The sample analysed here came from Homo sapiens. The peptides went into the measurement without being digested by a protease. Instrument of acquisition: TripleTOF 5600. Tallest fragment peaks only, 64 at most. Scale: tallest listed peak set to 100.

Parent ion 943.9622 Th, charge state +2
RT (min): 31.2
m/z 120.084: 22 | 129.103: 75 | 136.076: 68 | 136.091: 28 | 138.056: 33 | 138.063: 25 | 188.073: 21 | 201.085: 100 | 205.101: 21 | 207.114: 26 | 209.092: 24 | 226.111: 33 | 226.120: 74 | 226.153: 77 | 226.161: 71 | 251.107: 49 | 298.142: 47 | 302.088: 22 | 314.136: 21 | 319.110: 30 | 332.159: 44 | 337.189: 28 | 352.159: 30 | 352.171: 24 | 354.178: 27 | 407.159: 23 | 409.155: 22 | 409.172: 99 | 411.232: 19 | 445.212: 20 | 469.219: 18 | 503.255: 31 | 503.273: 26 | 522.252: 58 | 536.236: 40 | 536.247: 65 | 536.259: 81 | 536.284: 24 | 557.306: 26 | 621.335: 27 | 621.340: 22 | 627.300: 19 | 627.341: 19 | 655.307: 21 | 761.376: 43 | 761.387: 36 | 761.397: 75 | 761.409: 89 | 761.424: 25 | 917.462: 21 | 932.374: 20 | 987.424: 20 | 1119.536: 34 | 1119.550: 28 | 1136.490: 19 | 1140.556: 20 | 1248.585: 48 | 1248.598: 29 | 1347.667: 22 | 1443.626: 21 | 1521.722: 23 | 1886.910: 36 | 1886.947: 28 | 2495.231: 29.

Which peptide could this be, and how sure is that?
1) EPAELVESDGVPKPSFW, 0.99

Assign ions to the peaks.
y1 205.101
b2-H2O 209.092
b3 298.142
y2 352.171
b4-H2O 409.172
b5-H2O 522.252
y4 536.247
b6-H2O 621.335
y6 761.397
y10 1119.550
y11 1248.585
y12 1347.667